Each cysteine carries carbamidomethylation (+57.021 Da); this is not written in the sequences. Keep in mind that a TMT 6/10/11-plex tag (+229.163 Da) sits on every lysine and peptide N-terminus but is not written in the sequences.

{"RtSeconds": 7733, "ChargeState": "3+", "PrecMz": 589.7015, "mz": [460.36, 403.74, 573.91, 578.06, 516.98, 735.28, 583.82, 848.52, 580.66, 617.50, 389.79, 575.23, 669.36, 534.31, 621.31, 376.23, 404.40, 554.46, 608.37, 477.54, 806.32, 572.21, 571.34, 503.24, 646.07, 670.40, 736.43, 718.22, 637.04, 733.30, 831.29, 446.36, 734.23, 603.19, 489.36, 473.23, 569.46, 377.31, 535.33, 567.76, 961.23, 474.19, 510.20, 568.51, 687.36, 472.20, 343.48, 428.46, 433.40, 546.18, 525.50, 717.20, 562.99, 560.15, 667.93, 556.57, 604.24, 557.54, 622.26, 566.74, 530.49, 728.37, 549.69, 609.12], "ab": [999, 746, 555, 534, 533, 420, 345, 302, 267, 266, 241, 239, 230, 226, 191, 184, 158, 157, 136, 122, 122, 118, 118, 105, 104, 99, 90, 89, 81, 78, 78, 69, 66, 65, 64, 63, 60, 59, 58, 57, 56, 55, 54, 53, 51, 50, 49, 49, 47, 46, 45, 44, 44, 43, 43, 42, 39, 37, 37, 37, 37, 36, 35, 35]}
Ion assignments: 376.23: y1, 534.31: y3, 621.31: y4, 735.28: y5, 848.52: y6, 669.36: b4, 806.32: b5, 403.74: b5^2, 460.36: b6^2, 516.98: b7^2, 573.91: b8^2, 617.50: b9^2, 646.07: b10^2, 608.37: b9-H2O^2, 637.04: b10-H2O^2, 583.82: precursor-H2O^3, 377.31: y1 13C, 535.33: y3 13C, 622.26: y4 13C, 670.40: b4 13C, 736.43: y5 13C
Hits:
  VLNLHLLNSGTK, 0.99
PTMs: only the fixed ones; Chemical formula: C74[13C]8H141N19[15N]2O21; Error: +0.4 ppm; Explained intensity: 61%; Bonds covered: 8 of 11; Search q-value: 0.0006; Stretches of unproven order: V1-L4

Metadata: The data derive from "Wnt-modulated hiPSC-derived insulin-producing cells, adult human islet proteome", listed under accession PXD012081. Species sampled: Homo sapiens. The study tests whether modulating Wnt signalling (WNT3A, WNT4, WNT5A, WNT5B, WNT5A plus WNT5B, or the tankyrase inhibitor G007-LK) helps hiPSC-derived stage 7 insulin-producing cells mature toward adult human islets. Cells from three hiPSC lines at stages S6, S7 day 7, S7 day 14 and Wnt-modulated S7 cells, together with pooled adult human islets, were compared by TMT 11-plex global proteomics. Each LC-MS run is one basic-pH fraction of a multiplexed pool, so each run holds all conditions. Experimental condition: run type: fraction series; material: hiPSC-derived pancreatic endocrine cells and adult pancreatic islets (mixed in TMT pool); extract: basic pH reversed-phase peptide fraction. The protein sample was treated with trypsin for digestion. Recorded with CID fragmentation (instrument: Orbitrap Fusion). Low-resolution MS/MS; allow 0.5 m/z on fragment masses.